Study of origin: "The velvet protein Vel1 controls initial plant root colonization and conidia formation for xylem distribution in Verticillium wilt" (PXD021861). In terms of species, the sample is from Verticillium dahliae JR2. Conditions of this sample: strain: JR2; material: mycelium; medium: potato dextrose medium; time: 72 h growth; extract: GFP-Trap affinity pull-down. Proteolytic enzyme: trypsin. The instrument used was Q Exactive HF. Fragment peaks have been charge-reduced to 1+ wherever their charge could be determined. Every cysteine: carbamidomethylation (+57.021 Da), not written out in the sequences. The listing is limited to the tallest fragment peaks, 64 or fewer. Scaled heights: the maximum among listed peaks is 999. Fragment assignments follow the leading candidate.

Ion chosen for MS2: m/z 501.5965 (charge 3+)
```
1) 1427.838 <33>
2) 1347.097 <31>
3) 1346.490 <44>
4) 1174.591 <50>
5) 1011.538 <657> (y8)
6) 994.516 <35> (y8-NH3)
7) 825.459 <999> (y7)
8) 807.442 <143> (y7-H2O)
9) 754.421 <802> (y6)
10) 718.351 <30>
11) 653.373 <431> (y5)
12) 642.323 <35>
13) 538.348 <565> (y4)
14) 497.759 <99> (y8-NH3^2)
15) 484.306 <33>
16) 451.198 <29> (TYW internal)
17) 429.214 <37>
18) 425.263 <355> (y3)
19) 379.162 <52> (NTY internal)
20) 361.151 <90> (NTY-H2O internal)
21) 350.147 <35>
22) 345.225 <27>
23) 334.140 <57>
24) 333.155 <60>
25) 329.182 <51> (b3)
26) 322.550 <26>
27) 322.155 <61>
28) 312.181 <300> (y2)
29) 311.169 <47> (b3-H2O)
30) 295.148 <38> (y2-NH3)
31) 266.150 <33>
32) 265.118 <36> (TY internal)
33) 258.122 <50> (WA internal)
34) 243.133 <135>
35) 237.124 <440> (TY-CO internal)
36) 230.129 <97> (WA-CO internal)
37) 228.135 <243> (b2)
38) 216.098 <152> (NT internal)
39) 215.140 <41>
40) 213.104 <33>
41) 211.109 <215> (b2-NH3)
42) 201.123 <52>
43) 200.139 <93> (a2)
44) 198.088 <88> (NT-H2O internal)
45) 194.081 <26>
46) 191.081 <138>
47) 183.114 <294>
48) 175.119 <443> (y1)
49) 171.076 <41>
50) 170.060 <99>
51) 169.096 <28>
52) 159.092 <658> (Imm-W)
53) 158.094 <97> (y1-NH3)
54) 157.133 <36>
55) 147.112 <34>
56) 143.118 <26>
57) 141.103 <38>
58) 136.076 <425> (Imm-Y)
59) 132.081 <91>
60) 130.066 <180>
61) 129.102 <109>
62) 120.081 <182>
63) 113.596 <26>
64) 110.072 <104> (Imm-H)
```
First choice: LNTYWATDLLHR [0.99]
Mass error: -0.1 ppm; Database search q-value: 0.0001; Species: Verticillium dahliae; Residues whose order the peaks leave open: L1-N2